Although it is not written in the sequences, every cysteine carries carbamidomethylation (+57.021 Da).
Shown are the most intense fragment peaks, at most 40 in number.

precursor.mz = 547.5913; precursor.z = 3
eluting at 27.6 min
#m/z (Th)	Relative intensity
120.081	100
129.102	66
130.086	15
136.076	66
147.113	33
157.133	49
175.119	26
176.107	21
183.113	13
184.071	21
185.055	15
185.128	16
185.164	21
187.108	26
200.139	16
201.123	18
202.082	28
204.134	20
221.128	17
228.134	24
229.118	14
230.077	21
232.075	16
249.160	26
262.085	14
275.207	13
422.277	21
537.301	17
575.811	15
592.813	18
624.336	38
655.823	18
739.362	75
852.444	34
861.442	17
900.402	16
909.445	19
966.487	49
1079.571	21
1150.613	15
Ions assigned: 147.113 y1, 275.207 y2, 422.277 y3, 537.301 y4, 624.336 y5, 739.362 y6, 852.444 y7, 966.487 y8, 1079.571 y9, 1150.613 y10, 575.811 y10++, 655.823 y11++, 230.077 b2, 129.102 y1-H2O, 130.086 y1-NH3, 202.082 a2, 157.133 int(AL-CO), 185.128 int(AL), 200.139 int(LN-CO), 201.123 int(LD-CO), 228.134 int(LN), 229.118 int(LD), 232.075 int(CA), 262.085 int(TC), 120.081 immonium F
Likeliest peptide: NDTCALNLDSDFKK (99%)
Modifications: only the fixed ones | Calculated monoisotopic mass: 1639.7512 Da | Cleavages seen: 12 of 13 | Precursor neutral mass: 1639.752 Da | Order not shown by the fragments: N1-D2

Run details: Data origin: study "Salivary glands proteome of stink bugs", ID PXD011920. Digestion: trypsin. The experiment used Q Exactive Plus as its mass spectrometer.